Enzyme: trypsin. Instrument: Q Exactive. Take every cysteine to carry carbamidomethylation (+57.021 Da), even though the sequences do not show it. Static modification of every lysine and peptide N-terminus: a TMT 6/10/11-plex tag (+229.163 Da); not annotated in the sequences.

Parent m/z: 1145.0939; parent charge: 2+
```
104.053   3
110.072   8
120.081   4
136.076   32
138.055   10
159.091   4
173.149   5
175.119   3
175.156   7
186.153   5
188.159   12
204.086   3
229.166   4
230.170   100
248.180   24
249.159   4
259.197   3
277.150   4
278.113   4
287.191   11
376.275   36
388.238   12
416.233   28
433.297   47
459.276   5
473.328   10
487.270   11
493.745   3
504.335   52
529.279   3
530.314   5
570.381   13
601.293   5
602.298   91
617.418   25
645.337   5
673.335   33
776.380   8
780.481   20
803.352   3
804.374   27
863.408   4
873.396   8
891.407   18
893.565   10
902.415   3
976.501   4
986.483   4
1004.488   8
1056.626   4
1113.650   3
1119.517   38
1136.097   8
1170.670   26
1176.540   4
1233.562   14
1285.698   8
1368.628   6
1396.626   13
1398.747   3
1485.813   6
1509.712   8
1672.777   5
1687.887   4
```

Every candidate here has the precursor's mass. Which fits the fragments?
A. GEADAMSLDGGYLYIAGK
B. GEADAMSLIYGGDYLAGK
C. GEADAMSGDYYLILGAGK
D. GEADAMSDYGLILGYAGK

The answer is A.

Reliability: 0.99
Peaks accounted for:
  376.28 y1
  433.30 y2
  504.34 y3
  617.42 y4
  780.48 y5
  893.57 y6
  1056.63 y7
  1113.65 y8
  1170.67 y9
  1285.70 y10
  1485.81 y12
  1687.89 y14
  287.19 b1
  416.23 b2
  487.27 b3
  602.30 b4
  673.34 b5
  804.37 b6
  891.41 b7
  1004.49 b8
  1119.52 b9
  1176.54 b10
  1233.56 b11
  1396.63 b12
  1509.71 b13
  1672.78 b14
  873.40 b7-H2O
  986.48 b8-H2O
  259.20 a1
  388.24 a2
  459.28 a3
  645.34 a5
  776.38 a6
  863.41 a7
  976.50 a8
  1368.63 a12
  1136.10 precursor-H2O²⁺
  278.11 internal GGY
  104.05 imm(M)
  136.08 imm(Y)
  230.17 whole tag